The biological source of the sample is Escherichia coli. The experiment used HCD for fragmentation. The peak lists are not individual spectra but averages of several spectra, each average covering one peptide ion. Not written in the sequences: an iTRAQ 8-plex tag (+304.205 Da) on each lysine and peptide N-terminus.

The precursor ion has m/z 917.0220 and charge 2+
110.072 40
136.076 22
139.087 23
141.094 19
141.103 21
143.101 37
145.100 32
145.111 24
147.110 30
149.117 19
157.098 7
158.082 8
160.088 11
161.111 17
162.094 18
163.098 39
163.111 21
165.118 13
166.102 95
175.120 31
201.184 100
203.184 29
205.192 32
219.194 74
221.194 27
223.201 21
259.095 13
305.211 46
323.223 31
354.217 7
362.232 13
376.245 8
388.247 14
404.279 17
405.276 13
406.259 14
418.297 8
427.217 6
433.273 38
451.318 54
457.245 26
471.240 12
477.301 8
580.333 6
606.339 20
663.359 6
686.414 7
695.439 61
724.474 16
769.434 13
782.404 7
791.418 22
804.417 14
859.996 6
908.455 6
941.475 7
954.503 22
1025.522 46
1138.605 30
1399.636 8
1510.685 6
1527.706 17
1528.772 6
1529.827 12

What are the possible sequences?
1. TAEGQYAIPFK	99%

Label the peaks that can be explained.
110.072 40 n/a
136.076 22 imm Y
139.087 23 n/a
141.094 19 n/a
141.103 21 n/a
143.101 37 n/a
145.100 32 n/a
145.111 24 n/a
147.110 30 n/a
149.117 19 n/a
157.098 7 n/a
158.082 8 n/a
160.088 11 n/a
161.111 17 n/a
162.094 18 n/a
163.098 39 n/a
163.111 21 n/a
165.118 13 n/a
166.102 95 n/a
175.120 31 n/a
201.184 100 n/a
203.184 29 n/a
205.192 32 n/a
219.194 74 n/a
221.194 27 n/a
223.201 21 n/a
259.095 13 n/a
305.211 46 cleaved tag
323.223 31 n/a
354.217 7 n/a
362.232 13 n/a
376.245 8 n/a
388.247 14 n/a
404.279 17 n/a
405.276 13 n/a
406.259 14 b1
418.297 8 n/a
427.217 6 n/a
433.273 38 n/a
451.318 54 y1
457.245 26 n/a
471.240 12 n/a
477.301 8 b2
580.333 6 n/a
606.339 20 b3
663.359 6 b4
686.414 7 n/a
695.439 61 y3
724.474 16 n/a
769.434 13 n/a
782.404 7 n/a
791.418 22 b5
804.417 14 n/a
859.996 6 n/a
908.455 6 n/a
941.475 7 n/a
954.503 22 n/a
1025.522 46 b7
1138.605 30 b8
1399.636 8 n/a
1510.685 6 n/a
1527.706 17 n/a
1528.772 6 n/a
1529.827 12 n/a

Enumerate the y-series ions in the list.
y1 and y3.